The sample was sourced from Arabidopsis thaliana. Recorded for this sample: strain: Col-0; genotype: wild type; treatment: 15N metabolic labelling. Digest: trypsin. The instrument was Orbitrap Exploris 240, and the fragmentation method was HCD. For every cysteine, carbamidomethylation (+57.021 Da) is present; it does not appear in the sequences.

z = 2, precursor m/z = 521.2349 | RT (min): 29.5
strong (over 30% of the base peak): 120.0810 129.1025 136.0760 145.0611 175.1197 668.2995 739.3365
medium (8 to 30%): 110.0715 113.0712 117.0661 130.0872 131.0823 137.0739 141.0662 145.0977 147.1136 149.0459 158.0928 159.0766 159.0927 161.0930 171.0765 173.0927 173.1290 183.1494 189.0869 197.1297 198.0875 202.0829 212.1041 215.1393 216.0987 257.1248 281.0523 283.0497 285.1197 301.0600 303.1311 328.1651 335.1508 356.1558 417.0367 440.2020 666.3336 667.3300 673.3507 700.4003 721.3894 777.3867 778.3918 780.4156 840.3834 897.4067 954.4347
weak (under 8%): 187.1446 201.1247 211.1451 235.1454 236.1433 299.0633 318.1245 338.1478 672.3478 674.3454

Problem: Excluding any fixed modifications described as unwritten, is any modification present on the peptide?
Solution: The answer is no.

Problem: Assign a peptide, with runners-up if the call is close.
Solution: SGGTAFWCR
Posterior probability: 99%

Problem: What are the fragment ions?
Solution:
| m/z | ion |
|---|---|
| 668.2995 | y4 |
| 739.3365 | y5 |
| 145.0611 | b2 |
| 175.1197 | y1 |
| 120.0810 | immonium F |
| 202.0829 | b3 |
| 117.0661 | a2 |
| 897.4067 | y7 |
| 335.1508 | y2 |
| 285.1197 | b4-H2O |
| 131.0823 | internal GT-CO |
| 356.1558 | b5-H2O |
| 145.0977 | internal TA-CO |
| 840.3834 | y6 |
| 440.2020 | y7-H2O^2 |
| 303.1311 | b4 |
| 158.0928 | y1-NH3 |
| 159.0766 | internal GT |
| 159.0927 | immonium W |
| 173.0927 | internal TA |
| 141.0662 | internal GT-H2O |
| 216.0987 | internal GGT |
| 954.4347 | y8 |
| 198.0875 | internal GGT-H2O |
| 318.1245 | y2-NH3 |

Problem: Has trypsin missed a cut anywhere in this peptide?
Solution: Zero missed sites.

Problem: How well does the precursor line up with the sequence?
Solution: theoretical_mz=521.2322; error=+5.2 ppm.

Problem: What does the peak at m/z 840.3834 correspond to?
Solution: Assignment for m/z 840.3834: y6, i.e. the last 6 residues (TAFWCR), charge 1+.

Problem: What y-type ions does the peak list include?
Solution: y1, y2, y4, y5, y6, y7 and y8.